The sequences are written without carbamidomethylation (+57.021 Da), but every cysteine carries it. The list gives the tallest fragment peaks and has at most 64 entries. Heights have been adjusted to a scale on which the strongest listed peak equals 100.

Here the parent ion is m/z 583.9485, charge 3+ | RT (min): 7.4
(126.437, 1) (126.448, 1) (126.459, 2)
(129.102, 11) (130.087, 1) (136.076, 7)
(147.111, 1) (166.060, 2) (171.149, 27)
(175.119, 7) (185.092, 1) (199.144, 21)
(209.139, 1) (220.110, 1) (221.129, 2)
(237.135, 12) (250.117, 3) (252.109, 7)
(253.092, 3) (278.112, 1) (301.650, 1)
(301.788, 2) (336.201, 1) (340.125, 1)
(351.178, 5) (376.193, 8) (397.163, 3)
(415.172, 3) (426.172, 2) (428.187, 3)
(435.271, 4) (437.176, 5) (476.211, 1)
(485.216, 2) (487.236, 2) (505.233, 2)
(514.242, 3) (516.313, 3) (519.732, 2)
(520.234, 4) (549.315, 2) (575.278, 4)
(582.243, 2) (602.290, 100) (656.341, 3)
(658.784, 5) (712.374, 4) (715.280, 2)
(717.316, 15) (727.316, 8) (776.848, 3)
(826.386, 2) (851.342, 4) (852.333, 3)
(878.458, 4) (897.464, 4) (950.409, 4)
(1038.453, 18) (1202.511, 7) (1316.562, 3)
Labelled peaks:
m/z 175.119: y1
m/z 376.193: y3
m/z 505.233: y4
m/z 602.290: y5
m/z 301.650: y5^2
m/z 717.316: y6
m/z 1038.453: y9
m/z 519.732: y9^2
m/z 199.144: b2
m/z 435.271: b4
m/z 549.315: b5
m/z 712.374: b6
m/z 878.458: b8-H2O
m/z 171.149: a2
m/z 185.092: int PS
m/z 209.139: int VH-CO
m/z 237.135: int VH
m/z 250.117: int NY-CO
m/z 252.109: int HN
m/z 253.092: int HD
m/z 278.112: int NY
m/z 336.201: int VVH
m/z 340.125: int SHD
m/z 351.178: int VHN
m/z 415.172: int HNY
m/z 437.176: int PSHD
m/z 485.216: int YPSH
m/z 514.242: int VHNY
m/z 136.076: imm Y
Likeliest peptide: VVVHNYPSHDPESNR, probability 99%
Modifications: none; Calculated monoisotopic mass: 1748.8230 Da; Matched intensity: 74%; Cleavages seen: 9 of 14; Source protein: DUF1749-domain-containing protein (SMACR_12611, A0A8S8ZPE4); Measured neutral mass: 1748.824 Da

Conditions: Species: Sordaria macrospora. Sample conditions: strain: R19027 (wild type); genotype: wild type; genome: PRJNA391581; material: mycelium; time: 7 days; medium: BMM liquid medium; method: trypsin digestion, pH 8. For digestion, trypsin was used.